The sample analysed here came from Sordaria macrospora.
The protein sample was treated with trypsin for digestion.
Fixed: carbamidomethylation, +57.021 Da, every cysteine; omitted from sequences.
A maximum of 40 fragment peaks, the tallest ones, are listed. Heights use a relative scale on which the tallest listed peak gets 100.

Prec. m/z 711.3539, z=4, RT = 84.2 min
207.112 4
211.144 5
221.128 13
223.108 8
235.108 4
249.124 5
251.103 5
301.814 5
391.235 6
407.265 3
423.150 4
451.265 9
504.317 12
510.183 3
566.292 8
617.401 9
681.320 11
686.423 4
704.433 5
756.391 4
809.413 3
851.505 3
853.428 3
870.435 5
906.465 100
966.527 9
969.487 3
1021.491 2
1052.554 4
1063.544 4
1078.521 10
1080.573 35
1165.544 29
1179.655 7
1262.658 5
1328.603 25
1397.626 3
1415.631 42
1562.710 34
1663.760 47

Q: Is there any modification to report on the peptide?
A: Negative.

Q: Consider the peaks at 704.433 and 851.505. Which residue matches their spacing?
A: The separation is 147.072, consistent with phenylalanine (F) at residue mass 147.068.

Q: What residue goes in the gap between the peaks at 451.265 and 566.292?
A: The residue mass of aspartate (D) is 115.027, which matches the gap of 115.027.

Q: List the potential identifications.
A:
1) LPPPVLSFDNVTFSYSGDPKDDLYR (almost certain, 99%)

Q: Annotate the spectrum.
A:
451.265	y3+
566.292	y4+
681.320	y5+
809.413	y6+
906.465	y7+
1021.491	y8+
1078.521	y9+
1165.544	y10+
1328.603	y11+
1415.631	y12+
1562.710	y13+
1663.760	y14+
211.144	b2+
504.317	b5+
617.401	b6+
704.433	b7+
851.505	b8+
966.527	b9+
1080.573	b10+
1397.626	y12-H2O+
686.423	b7-H2O+
1063.544	b10-NH3+
207.112	int(SF-CO)
221.128	int(TF-CO)
223.108	int(SY-CO)
235.108	int(SF)
249.124	int(TF)
251.103	int(SY)
391.235	int(PPPV)
407.265	int(PPVL)
423.150	int(YSGD)

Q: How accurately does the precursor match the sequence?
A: +0.1 ppm, based on a calculated m/z of 711.3538.